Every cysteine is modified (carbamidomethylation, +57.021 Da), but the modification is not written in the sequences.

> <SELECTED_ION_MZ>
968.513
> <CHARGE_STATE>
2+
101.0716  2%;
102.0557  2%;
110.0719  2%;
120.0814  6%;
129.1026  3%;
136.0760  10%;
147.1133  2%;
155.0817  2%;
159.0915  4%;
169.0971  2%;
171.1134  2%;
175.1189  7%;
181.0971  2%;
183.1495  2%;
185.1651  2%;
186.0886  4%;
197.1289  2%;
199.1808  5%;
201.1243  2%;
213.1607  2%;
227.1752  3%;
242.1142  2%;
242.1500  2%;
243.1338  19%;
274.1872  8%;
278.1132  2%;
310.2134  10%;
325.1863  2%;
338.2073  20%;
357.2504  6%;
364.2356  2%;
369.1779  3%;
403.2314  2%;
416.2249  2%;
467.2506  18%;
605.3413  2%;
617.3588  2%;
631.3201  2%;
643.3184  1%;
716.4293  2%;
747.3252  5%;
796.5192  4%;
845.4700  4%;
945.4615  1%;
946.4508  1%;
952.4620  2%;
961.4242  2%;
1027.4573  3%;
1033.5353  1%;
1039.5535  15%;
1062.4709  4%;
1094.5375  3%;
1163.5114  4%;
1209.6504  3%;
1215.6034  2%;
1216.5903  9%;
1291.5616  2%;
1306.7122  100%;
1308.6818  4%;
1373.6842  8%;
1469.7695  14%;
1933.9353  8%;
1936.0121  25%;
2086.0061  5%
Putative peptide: [Gln->pyro-Glu]-QLIEYPGLGHEVLTEVR
Reliability: confident
Modified residues: cyclisation to pyroglutamate on the N-terminus; Molecular formula: C88H138N22O27; Calculated monoisotopic mass: 1935.0102 Da; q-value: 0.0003; Measured neutral mass: 1935.011 Da; Stretches of unproven order: Q1-I3, G7-L8, G9-H10, L13-T14
Annotated peaks: y12 (1306.7122); precursor (1936.0121); b3 (338.2073); internal IE (243.1338); b4 (467.2506); y9 (1039.5535); y13 (1469.7695); a3 (310.2134); immonium Y (136.0760); y2 (274.1872); y1 (175.1189); internal LI-CO (199.1808); y7 (845.4700); y11 (1209.6504); internal LI (227.1752); internal GL (171.1134); immonium Q (101.0716); y6 (716.4293); immonium H (110.0719); internal PGLG (325.1863); immonium E (102.0557); y5 (617.3588); internal VL-CO (185.1651); y3 (403.2314); internal VL (213.1607); a2 (197.1289); internal PG (155.0817)

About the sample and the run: This one is from Trypanosoma brucei. Experimental condition: material: cells; time: bloodstream form. Enzyme: trypsin. Spectra were acquired on Q Exactive. Processing: isotope clusters collapsed and converted to charge 1; other peaks left as measured.